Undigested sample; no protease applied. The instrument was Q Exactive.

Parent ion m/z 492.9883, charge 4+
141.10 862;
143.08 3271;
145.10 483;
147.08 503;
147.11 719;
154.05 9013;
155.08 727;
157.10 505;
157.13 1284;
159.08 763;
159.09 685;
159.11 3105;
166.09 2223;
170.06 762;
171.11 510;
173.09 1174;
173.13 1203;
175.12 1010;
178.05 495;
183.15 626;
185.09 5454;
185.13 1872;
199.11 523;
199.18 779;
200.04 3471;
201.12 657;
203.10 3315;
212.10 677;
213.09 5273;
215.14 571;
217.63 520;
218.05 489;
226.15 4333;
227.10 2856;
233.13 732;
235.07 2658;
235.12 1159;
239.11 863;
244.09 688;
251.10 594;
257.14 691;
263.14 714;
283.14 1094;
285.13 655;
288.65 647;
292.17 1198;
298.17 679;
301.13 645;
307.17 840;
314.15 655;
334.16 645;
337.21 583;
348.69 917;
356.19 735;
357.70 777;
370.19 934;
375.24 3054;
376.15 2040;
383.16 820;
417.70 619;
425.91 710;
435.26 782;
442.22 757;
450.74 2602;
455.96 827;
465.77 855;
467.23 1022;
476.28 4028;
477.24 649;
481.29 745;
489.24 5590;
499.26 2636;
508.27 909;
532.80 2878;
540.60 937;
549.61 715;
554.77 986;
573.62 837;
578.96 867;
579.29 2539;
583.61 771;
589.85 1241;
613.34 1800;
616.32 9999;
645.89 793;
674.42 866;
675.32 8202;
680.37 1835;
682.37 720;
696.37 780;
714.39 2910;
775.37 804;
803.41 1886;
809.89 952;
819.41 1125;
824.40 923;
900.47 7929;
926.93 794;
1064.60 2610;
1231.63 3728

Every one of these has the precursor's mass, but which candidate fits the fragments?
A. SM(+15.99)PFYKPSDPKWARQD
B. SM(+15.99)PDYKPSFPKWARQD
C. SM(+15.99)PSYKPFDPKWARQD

Best fit: B
b and y ions with a match: 8 for A, 12 for B and 8 for C.

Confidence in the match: 99%
Fragment annotation: {"Imm-W": 159.09, "b2": 235.07, "y2-H2O": 244.09, "int(PDY)": 376.15, "b4-CH4SO": 383.16, "y7-NH3++": 442.22, "y7++": 450.74, "y4": 489.24, "y12+++": 508.27, "y14+++": 578.96, "y10++": 616.32, "y5": 675.32, "y11++": 680.37, "y6": 803.41, "y13++": 819.41, "y7": 900.47, "y10": 1231.63}